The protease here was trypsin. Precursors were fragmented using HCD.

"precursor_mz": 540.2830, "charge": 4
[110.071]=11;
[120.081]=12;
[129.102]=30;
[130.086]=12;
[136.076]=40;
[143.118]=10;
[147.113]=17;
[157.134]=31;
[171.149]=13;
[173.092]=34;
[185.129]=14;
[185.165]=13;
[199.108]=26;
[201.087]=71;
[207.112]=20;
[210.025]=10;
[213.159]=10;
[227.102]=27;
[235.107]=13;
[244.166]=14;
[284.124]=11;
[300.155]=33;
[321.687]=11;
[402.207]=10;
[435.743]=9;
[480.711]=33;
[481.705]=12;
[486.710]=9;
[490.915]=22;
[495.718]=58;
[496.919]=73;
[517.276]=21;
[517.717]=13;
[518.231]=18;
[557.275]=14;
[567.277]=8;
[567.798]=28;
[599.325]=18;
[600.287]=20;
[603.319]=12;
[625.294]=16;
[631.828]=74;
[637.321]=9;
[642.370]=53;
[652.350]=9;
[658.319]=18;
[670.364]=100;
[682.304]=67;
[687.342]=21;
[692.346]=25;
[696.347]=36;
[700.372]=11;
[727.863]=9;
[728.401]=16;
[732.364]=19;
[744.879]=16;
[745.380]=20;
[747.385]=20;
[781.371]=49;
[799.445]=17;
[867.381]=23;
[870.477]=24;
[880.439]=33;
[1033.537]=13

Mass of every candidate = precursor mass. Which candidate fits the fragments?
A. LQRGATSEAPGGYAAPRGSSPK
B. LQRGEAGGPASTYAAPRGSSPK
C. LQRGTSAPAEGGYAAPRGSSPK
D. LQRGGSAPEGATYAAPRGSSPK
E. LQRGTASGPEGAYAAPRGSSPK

LQRGGSAPEGATYAAPRGSSPK, option D.

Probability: 99%
Interpreted peaks: 147.113 y1, 244.166 y2, 728.401 y7, 799.445 y8, 870.477 y9, 435.743 y9²⁺, 1033.537 y10, 517.276 y10²⁺, 567.798 y11²⁺, 603.319 y12²⁺, 631.828 y13²⁺, 696.347 y14²⁺, 744.879 y15²⁺, 496.919 y15³⁺, 599.325 b6, 670.364 b7, 129.102 y1-H2O, 130.086 y1-NH3, 687.342 y14-H2O²⁺, 652.350 b7-H2O, 642.370 a7, 284.124 int(PEG), 136.076 Y immonium, 745.380 y15²⁺+i